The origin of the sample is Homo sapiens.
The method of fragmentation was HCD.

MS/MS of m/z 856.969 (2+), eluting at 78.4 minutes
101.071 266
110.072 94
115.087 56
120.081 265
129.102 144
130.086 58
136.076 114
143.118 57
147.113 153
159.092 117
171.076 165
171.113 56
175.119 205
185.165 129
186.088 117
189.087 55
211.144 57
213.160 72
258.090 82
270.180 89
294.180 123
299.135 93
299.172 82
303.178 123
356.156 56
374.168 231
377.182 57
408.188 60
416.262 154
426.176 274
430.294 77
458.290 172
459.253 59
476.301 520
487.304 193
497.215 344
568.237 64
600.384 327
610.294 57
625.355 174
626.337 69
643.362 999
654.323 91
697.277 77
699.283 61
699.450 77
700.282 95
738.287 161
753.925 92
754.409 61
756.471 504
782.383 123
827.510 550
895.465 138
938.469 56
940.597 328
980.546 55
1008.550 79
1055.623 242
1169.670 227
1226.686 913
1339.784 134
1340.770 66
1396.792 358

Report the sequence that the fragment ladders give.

Precursor record: m/z 856.969 | charge 2+ | neutral mass 1711.923 Da.

Reading the y ions from the C-terminus, with water plus a proton (19.018) as the start:
y1 175.119: +156.101 = R
y2 303.178: +128.059 = Q
y3 416.262: +113.084 = L/I
y4 487.304: +71.042 = A
y5 600.384: +113.080 = L/I
y6 699.450: +99.066 = V
y7 756.471: +57.021 = G
y8 827.510: +71.039 = A
y9 940.597: +113.087 = L/I
y10 1055.623: +115.026 = D
y11 1169.670: +114.047 = N
y12 1226.686: +57.016 = G
y13 1339.784: +113.098 = L/I
y14 1396.792: +57.008 = G
Remaining mass between the last y ion and MH+: 316.14 = possibly C(+57.02) + R (order not shown)

b ladder, read from the N-terminal end, beginning with a proton (1.007):
b2 189.087: +188.080 = possibly G + M, or S + T (order not shown)
b4 374.168: +185.081 = possibly A + N, or G + Q (order not shown)

Joining the ladders at b 189.087 and y 1396.792: 128.06 = Q

Reading, N- to C-terminus: [188.080 Da]QGLGNDLAGVLALQR (unresolved stretches are given as masses). Each L may be isoleucine.

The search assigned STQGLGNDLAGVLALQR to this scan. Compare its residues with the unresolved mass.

ST weighs 188.080, for the gap of 188.080.
The whole peptide comes to 1711.922 Da, against 1711.923 measured.

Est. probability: 0.99
Fragment matches: y1 = 175.119 | y2 = 303.178 | y3 = 416.262 | y4 = 487.304 | y5 = 600.384 | y6 = 699.450 | y7 = 756.471 | y8 = 827.510 | y9 = 940.597 | y10 = 1055.623 | y11 = 1169.670 | y12 = 1226.686 | y13 = 1339.784 | y14 = 1396.792 | b2 = 189.087 | b4 = 374.168 | y15-H2O++ = 753.925 | y15-NH3++ = 754.409 | b2-H2O = 171.076 | b3-H2O = 299.135 | b4-H2O = 356.156 | GL-CO internal = 143.118 | GL internal = 171.113 | VL-CO internal = 185.165 | QG internal = 186.088 | VL internal = 213.160 | GVL internal = 270.180 | QGL internal = 299.172 | immonium Q = 101.071